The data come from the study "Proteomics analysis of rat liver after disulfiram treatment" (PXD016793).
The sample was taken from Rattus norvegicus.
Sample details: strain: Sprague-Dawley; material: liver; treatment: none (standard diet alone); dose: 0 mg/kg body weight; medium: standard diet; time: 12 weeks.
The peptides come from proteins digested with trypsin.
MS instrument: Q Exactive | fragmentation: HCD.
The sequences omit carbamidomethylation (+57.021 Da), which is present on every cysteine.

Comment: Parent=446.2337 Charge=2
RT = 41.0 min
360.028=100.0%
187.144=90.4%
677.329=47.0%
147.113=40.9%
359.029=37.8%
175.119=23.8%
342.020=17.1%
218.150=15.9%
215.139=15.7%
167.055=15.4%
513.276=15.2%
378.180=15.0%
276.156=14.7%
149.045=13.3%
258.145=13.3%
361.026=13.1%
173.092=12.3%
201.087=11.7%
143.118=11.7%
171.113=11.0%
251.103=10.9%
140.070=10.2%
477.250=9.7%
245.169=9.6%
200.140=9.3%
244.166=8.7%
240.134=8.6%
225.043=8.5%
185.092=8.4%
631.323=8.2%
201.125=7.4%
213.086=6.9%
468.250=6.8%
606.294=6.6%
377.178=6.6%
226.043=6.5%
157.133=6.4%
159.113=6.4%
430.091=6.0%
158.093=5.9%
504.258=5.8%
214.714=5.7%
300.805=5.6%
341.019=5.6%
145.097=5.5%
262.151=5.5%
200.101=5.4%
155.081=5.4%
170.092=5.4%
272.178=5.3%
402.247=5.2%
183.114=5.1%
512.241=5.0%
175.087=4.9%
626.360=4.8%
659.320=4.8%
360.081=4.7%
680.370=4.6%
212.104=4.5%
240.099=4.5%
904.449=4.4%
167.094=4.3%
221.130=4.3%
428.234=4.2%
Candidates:
#1 TLAEVCAK, 99%
Theoretical neutral mass: 890.4532 Da
Precursor mass error: -0.3 ppm
Explained intensity: 32%
Cleavages seen: 6 of 7
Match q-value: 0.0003
Taxon: Rattus norvegicus
Residues whose order the peaks leave open: T1-L2
Peaks accounted for:
147.113,y1
218.150,y2
378.180,y3
477.250,y4
606.294,y5
677.329,y6
215.139,b2
200.140,y2-H2O
201.125,y2-NH3
659.320,y6-H2O
187.144,a2